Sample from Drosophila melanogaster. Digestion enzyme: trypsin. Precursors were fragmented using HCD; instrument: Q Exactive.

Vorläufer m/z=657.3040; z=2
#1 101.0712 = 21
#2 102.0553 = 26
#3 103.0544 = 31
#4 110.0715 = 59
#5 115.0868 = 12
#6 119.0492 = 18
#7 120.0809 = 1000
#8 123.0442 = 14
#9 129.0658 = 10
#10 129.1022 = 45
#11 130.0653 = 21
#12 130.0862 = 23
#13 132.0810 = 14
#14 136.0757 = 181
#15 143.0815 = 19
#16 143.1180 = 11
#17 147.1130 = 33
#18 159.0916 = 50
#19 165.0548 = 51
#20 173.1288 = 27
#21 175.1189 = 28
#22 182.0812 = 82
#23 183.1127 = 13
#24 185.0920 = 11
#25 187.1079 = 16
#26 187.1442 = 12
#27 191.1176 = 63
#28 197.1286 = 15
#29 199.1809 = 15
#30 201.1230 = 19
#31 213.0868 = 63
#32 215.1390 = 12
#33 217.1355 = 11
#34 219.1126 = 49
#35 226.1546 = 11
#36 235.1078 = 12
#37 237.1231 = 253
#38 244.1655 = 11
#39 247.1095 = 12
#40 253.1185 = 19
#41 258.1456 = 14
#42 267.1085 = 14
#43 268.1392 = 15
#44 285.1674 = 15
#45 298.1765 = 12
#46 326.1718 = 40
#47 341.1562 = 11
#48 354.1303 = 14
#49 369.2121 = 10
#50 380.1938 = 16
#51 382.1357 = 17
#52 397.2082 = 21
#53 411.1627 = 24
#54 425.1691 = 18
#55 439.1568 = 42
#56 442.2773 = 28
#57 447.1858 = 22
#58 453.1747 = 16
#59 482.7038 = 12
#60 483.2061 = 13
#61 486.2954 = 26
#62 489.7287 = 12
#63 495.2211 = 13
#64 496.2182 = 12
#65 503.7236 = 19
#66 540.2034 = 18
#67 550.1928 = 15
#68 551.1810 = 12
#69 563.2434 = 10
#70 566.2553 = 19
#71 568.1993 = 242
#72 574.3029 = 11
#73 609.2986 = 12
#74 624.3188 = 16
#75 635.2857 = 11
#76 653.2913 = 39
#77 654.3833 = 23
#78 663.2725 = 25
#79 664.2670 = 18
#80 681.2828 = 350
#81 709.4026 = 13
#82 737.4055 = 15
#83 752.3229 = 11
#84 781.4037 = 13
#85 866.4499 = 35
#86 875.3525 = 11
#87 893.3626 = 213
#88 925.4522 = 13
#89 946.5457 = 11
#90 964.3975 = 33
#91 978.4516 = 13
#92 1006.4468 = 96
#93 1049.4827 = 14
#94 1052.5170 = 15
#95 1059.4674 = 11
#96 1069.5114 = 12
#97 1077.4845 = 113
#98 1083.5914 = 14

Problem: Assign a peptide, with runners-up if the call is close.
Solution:
1) N(+0.98)ADHEIPDLAFA - good

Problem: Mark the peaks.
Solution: y2 = 237.1231 | b4 = 439.1568 | b5 = 568.1993 | b6 = 681.2828 | b8 = 893.3626 | b8++ = 447.1858 | b9 = 1006.4468 | b9++ = 503.7236 | b10 = 1077.4845 | y2-H2O = 219.1126 | b5-H2O = 550.1928 | b6-H2O = 663.2725 | b8-H2O = 875.3525 | b10-H2O = 1059.4674 | a4 = 411.1627 | a5 = 540.2034 | a6 = 653.2913 | a9 = 978.4516 | a10 = 1049.4827 | internal PD-CO = 185.0920 | internal PD = 213.0868 | internal HE = 267.1085 | internal IPD = 326.1718 | internal HEI = 380.1938 | internal DHE = 382.1357 | internal PDLA = 397.2082 | internal ADHE = 453.1747 | internal DHEI = 495.2211 | imm(E) = 102.0553 | imm(H) = 110.0715 | imm(F) = 120.0809

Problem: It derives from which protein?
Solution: Nuclear RNA export factor 2 (nxf2, Q9VV73), residues 830 to 841.

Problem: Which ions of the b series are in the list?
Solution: b4, b5, b6, b8, b9 and b10.

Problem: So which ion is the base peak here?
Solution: The peak at m/z 120.0809 is imm(F): the immonium ion of phenylalanine.

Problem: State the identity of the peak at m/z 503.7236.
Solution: Peak m/z 503.7236 -> b9++: the first 9 residues (NADHEIPDL), charge 2+.